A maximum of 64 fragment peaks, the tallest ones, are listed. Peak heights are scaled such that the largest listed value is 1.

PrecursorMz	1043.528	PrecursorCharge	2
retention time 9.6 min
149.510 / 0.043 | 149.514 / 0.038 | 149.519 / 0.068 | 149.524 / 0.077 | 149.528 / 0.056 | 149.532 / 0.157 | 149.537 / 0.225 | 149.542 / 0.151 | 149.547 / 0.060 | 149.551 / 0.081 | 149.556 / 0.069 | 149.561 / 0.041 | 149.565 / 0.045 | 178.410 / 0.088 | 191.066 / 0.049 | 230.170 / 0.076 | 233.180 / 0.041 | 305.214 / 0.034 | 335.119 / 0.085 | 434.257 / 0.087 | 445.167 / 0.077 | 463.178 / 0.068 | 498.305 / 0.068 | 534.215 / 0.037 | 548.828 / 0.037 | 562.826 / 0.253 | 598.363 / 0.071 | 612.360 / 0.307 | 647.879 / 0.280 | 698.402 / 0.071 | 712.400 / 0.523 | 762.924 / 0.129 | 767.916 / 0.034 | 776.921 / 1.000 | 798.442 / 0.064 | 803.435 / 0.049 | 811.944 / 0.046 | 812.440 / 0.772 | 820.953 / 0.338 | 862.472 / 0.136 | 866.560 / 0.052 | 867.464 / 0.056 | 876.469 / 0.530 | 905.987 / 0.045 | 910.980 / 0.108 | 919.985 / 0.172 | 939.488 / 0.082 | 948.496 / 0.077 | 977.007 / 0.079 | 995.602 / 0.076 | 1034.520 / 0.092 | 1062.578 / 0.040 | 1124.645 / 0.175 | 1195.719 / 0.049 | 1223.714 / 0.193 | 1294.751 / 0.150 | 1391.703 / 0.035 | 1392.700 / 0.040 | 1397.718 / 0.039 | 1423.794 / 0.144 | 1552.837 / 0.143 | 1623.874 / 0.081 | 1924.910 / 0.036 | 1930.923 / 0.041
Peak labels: y2 +GD 191.066; y4 +SG 335.119; y5 +Q 463.178; y6 +A 534.215; b1 +(+304.21)-E 434.257; b2 +K(+304.21) 866.560; b3 +E 995.602; b4 +E 1124.645; b5 +V 1223.714; b6 +A 1294.751; b7 +E 1423.794; b7²⁺ 712.400; b8 +E 1552.837; b8²⁺ 776.921; b9 +A 1623.874; b9²⁺ 812.440; b10²⁺ +Q 876.469; b11²⁺ +S 919.985; b12²⁺ +G 948.496; b13²⁺ +G 977.007; y5-H2O 445.167; b8-H2O²⁺ 767.916; b9-H2O²⁺ 803.435; b10-H2O²⁺ 867.464; b11-H2O²⁺ 910.980; b12-H2O²⁺ 939.488; a5 1195.719; precursor-H2O²⁺ 1034.520; whole tag 305.214
Peptide: (+304.21)-EK(+304.21)EEVAEEAQSGGD (very strong)
Chemical formula: C74[13C]14H142N18[15N]4O35 | Monoisotopic mass: 2085.0359 Da | Explained intensity: 60% | Observed mass: 2085.041 Da | Residues the ladder does not order: none

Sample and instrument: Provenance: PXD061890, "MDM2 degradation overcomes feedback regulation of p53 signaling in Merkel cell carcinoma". Species sampled: Homo sapiens. The protein sample was treated with trypsin for digestion. Run on Orbitrap Fusion Lumos, fragmented with HCD.